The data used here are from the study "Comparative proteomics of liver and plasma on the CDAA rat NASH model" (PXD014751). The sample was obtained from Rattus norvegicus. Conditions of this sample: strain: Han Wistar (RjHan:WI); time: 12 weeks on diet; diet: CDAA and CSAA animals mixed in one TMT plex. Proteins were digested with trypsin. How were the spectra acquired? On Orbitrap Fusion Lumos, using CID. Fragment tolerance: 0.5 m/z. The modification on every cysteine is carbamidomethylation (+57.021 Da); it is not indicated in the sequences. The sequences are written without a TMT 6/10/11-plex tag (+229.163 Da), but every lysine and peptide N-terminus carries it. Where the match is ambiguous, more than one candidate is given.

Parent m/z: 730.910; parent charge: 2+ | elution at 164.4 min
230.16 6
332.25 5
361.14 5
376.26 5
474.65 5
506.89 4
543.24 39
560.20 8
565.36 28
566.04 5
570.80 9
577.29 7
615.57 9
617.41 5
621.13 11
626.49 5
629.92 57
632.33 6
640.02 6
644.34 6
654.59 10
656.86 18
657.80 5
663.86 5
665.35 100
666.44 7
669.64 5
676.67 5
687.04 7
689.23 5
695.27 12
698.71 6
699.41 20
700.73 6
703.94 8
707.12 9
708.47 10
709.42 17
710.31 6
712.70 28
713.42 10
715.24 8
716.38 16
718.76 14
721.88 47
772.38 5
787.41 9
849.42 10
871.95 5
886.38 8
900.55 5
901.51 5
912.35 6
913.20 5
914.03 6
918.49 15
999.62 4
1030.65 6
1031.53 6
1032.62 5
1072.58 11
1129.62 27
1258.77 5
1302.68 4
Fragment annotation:
- 332.25: y3 +EAL
- 689.23: y7
- 918.49: y9 +TQ
- 543.24: b3 +TLV
- 644.34: b4 +T
- 772.38: b5 +Q
- 886.38: b6 +N
- 1030.65: b8 +SG
- 1129.62: b9 +V
- 1258.77: b10 +E
- 901.51: y9-NH3
- 626.49: b4-H2O
- 721.88: p-H2O²⁺
Top hit: TLVTQNSGVEAL
Match confidence: 99%
Modified residues: only the fixed ones; Formula: C60[13C]4H110N15[15N]O22; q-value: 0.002; Organism: Rattus norvegicus; Neutral mass: 1459.805 Da; Termini: one end was not made by the enzyme; Stretches of unproven order: T1-V3, S7-G8, A11-L12